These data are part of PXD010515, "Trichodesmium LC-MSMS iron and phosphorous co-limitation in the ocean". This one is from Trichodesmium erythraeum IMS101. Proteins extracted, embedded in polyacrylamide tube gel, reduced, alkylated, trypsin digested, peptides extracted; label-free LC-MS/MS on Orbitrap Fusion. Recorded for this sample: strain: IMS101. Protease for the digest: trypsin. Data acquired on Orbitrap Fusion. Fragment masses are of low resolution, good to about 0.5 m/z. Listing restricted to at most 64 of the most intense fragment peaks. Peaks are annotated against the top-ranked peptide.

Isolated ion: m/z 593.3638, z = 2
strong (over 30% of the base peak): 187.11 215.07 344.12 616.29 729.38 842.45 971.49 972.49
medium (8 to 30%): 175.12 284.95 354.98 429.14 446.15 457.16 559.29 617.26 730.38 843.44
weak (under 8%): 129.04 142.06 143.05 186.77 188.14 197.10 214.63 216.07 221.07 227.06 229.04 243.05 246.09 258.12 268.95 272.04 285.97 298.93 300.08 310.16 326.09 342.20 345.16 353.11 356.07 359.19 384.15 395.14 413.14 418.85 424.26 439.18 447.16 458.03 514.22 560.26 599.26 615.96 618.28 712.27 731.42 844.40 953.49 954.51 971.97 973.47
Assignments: 175.12 y_1 +R, 246.09 y_2 +A, 359.19 y_3 +L, 446.15 y_4 +S, 559.29 y_5 +I, 616.29 y_6 +G, 729.38 y_7 +I, 842.45 y_8 +I, 971.49 y_9 +E, 215.07 b_2 +TI, 344.12 b_3 +E, 457.16 b_4 +I, 229.04 y_2-NH3, 342.20 y_3-NH3, 953.49 y_9-H2O, 197.10 b_2-H2O, 326.09 b_3-H2O, 439.18 b_4-H2O, 187.11 a_2, 429.14 a_4 or y_4-NH3, 447.16 y_4+i, 458.03 b_4+i, 560.26 y_5+i, 617.26 y_6+i, 730.38 y_7+i, 843.44 y_8+i
What it could be:
  TIEIIGISLAR | 99%
Molecular formula: C53H96N14O16; Explained intensity: 79%; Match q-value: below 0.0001; Protein match: Pathogenesis related protein-like (Tery_2575, Q111Q2); Protein's organism: Trichodesmium erythraeum; Observed mass: 1184.713 Da